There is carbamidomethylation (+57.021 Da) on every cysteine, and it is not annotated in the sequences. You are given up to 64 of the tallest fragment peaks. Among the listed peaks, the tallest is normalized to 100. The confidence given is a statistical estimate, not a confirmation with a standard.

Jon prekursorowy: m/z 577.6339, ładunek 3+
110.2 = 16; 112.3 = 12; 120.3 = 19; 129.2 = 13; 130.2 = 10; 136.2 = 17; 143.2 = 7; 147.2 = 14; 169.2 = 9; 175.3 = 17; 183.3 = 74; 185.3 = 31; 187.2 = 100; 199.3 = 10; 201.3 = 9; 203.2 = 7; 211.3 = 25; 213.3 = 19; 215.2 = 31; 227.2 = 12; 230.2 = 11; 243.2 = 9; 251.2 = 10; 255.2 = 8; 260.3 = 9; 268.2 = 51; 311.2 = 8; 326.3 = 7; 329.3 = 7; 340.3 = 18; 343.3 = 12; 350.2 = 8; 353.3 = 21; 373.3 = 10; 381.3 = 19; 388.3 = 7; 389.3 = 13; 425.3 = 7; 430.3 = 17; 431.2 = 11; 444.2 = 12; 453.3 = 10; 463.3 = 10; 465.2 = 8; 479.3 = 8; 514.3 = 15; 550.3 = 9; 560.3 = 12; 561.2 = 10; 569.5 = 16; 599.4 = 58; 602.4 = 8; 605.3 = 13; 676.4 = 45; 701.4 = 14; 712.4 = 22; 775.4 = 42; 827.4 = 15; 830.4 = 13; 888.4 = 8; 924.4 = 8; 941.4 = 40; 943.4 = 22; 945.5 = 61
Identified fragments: Imm-F = 120.3; y(4)+ = 430.3; y(1)+ = 175.3; Imm-Y = 136.2; y(5)-NH3+ = 560.3; y(3)+ = 343.3; b(2)+ = 251.2; b(4)+ = 463.3; y(2)-NH3+ = 255.2; b(3)+ = 350.2; y(3)-NH3+ = 326.3
Shortlist:
1) HLVIYDEGNLFSAPR (fairly confident, 90%)
Molecular formula: C79H119N21O23; Precursor mass error: +0.6 ppm; Share of listed intensity explained: 11%; Backbone bonds with an ion: 6 of 14; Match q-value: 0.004; Stretches of unproven order: H1-L2, Y5-F11, A13-P14

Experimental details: The biological source of the sample is Salmonella phage SPN3US. Sample conditions: material: cells; medium: M9CA medium with glucose. Digestion enzyme: trypsin. Spectra from Orbitrap Fusion Lumos. The fragment scans are low resolution (about ±0.5 m/z).